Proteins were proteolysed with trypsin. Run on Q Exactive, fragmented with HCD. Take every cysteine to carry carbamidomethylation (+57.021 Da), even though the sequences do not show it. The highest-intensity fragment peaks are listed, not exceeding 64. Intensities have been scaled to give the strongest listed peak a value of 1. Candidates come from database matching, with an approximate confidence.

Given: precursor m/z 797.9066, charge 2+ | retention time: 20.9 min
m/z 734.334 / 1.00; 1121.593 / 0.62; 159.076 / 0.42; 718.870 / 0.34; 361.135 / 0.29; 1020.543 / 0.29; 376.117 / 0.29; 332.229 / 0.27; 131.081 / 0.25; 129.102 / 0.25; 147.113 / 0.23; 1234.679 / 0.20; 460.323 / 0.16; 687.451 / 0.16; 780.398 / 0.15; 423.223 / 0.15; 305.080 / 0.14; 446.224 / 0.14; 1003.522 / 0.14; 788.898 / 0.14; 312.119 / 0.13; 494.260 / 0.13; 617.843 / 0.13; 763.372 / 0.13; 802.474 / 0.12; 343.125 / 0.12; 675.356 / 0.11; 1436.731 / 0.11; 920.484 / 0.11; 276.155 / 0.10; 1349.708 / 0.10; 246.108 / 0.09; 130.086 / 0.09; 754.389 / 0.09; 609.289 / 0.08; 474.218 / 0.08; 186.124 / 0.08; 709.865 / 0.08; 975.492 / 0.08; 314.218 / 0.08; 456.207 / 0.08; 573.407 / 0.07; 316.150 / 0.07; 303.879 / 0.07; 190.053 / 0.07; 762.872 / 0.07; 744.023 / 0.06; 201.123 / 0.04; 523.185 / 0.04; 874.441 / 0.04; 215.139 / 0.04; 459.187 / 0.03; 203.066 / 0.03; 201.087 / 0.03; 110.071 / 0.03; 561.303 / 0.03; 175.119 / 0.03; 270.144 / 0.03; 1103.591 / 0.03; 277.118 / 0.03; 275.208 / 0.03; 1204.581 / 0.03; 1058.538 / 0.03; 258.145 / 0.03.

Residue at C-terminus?
Lysine, symbol K.

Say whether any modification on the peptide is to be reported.
Yes, it carries dioxidation on W7.

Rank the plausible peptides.
SASDLTW(+31.99)DNLKGKK, very likely, 90%

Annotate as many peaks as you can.
1121.593 → y9
159.076 → b2
718.870 → y12++
361.135 → b4
1020.543 → y8
332.229 → y3
131.081 → a2
129.102 → y1-H2O
147.113 → y1
1234.679 → y10
460.323 → y4
687.451 → y6
446.224 → a5
1003.522 → y8-NH3
788.898 → p-H2O++
617.843 → y10++
802.474 → y7
343.125 → b4-H2O
675.356 → y11++
1436.731 → y12
1349.708 → y11
246.108 → b3
130.086 → y1-NH3
754.389 → y13++
474.218 → b5
186.124 → KG internal
709.865 → y12-H2O++
314.218 → y3-H2O
456.207 → b5-H2O
573.407 → y5
316.150 → SDL internal
215.139 → LT internal
203.066 → SD internal
561.303 → y9++
1103.591 → y9-H2O
275.208 → y2

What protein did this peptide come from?
Serotransferrin (TF, P02787), residues 454 to 467.